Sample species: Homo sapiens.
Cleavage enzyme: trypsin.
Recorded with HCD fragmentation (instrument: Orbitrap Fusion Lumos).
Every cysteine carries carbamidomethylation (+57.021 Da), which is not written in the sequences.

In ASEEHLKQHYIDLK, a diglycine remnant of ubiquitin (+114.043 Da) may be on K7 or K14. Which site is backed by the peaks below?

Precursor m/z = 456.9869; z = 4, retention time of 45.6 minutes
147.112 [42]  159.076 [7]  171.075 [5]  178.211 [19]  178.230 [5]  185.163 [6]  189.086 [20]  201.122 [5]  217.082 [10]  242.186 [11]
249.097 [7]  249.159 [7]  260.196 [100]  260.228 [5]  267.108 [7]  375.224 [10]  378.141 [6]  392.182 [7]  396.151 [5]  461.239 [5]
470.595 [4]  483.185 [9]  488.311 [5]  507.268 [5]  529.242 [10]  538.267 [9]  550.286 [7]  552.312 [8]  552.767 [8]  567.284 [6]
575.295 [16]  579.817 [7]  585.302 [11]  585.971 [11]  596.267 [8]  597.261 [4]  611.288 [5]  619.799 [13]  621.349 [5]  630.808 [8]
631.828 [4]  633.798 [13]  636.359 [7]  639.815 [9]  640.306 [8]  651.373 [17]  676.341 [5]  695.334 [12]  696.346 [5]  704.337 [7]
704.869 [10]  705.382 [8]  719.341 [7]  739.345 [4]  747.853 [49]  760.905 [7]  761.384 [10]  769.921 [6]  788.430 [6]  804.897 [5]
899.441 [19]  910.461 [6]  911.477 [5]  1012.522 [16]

The position is K7, as in ASEEHLK[GG]QHYIDLK. Placement on K7 fits y(1) at 147.112, y(2) at 260.196 and y(5) at 651.373; placement on K14 does not.

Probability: 99%
Identified fragments:
260.196: y(2)
147.112: y(1)
651.373: y(5)
242.186: y(2)-H2O
585.302: y(13)(3+)
529.242: int(HYID)
375.224: y(3)
483.185: int(SEEH)
392.182: int(YID)
159.076: b(2)
636.359: y(9)(2+)
760.905: y(11)-NH3(2+)
579.817: y(8)(2+)
788.430: y(6)
378.141: int(EEH-H2O)
488.311: y(4)
396.151: int(EEH)
621.349: int(HLK[GG]Q)